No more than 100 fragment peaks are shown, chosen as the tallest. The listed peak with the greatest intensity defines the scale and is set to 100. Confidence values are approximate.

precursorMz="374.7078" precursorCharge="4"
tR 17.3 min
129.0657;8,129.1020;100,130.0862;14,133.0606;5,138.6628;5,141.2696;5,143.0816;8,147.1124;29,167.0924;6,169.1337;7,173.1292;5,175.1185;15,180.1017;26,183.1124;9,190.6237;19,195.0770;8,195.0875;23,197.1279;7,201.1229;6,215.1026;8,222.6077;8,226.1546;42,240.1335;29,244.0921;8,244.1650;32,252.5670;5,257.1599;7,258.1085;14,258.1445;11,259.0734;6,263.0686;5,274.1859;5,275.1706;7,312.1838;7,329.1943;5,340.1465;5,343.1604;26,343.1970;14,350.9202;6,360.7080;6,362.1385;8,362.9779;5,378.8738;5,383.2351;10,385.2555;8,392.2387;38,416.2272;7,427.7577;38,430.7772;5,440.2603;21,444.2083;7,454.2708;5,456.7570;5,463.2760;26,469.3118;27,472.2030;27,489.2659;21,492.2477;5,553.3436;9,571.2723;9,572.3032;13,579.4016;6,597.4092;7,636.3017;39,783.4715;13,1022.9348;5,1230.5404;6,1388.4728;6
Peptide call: VDQEVAAGEKPKPK
P(correct): 99%
Modifications: none
Molecular formula: C65H110N18O22
Monoisotopic mass: 1494.8042 Da
Precursor error: -1.4 ppm
Explained intensity: 50%
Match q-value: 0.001
Precursor neutral mass: 1494.802 Da
Order taken from the database: V1-D2, G8-E9, P11-K12
Fragment assignments:
147.1124	y1
244.1650	y2
469.3118	y4
597.4092	y5
783.4715	y7
392.2387	y7^2+
427.7577	y8^2+
463.2760	y9^2+
215.1026	b2
343.1604	b3
472.2030	b4
571.2723	b5
129.1020	y1-H2O
130.0862	y1-NH3
226.1546	y2-H2O
383.2351	y7-H2O^2+
454.2708	y9-H2O^2+
444.2083	a4
258.1085	AGE internal

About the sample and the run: Sampled organism(s): Marchantia polymorpha. The enzyme used for digestion was trypsin. The instrument was Orbitrap Exploris 480, and the fragmentation method was HCD.